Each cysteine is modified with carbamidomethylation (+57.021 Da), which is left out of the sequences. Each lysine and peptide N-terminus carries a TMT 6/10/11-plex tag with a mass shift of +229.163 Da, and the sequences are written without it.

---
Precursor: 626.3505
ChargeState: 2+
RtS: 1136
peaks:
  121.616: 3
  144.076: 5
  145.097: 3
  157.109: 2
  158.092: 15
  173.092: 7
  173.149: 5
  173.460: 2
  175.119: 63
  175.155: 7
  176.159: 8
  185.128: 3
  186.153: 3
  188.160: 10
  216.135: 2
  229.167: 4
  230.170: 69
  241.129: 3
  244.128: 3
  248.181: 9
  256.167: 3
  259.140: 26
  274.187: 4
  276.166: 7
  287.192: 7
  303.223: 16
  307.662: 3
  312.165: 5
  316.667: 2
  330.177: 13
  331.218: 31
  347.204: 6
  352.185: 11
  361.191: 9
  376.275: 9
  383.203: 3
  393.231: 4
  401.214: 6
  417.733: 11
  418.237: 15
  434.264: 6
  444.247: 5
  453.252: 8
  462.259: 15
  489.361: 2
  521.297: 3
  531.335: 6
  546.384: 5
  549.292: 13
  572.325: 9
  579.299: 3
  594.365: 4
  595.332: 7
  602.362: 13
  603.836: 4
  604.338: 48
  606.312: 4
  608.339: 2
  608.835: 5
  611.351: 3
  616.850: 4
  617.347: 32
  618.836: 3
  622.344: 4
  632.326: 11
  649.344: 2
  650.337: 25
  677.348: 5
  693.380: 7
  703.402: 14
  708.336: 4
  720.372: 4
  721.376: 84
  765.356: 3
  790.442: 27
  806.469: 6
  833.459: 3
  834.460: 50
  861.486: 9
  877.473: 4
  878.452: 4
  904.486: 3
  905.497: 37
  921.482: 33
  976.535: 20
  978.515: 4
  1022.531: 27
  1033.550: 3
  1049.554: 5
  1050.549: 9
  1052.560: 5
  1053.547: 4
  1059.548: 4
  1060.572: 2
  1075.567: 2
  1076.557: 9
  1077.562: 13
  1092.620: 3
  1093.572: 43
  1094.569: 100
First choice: TMSTALAATR
P(correct): 0.99
Monoisotopic mass: 1250.6856 Da; Precursor error: +0.7 ppm; Bond coverage: 9 of 9; Source protein: Sorbitol dehydrogenase (SDH, Q9FJ95); Protein positions: 267-276; Organism: Arabidopsis thaliana
Peak identities: 145.10 TA-CO internal, 157.11 y1-H2O, 158.09 y1-NH3, 173.09 TA internal, 175.12 y1, 185.13 AL internal, 230.17 tag ion, 244.13 AAT internal, 256.17 ALA internal, 259.14 y2-NH3, 276.17 y2, 303.22 a1, 330.18 y3-NH3, 331.22 b1, 347.20 y3, 401.21 y4-NH3, 418.24 y4, 434.26 a2, 444.25 b2-H2O, 462.26 b2, 521.30 a3, 549.29 b3, 602.36 y6, 617.35 p-H2O^2, 622.34 a4, 632.33 b4-H2O, 650.34 b4, 693.38 a5, 721.38 b5, 790.44 y8, 806.47 a6, 834.46 b6, 905.50 b7, 921.48 y9, 976.54 b8

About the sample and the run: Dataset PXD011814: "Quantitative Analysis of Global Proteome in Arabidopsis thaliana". In terms of species, the sample is from Arabidopsis thaliana. Experimental condition: material: seedling. Digestion protease: trypsin. The instrument in this experiment was Q Exactive; ions were fragmented by HCD.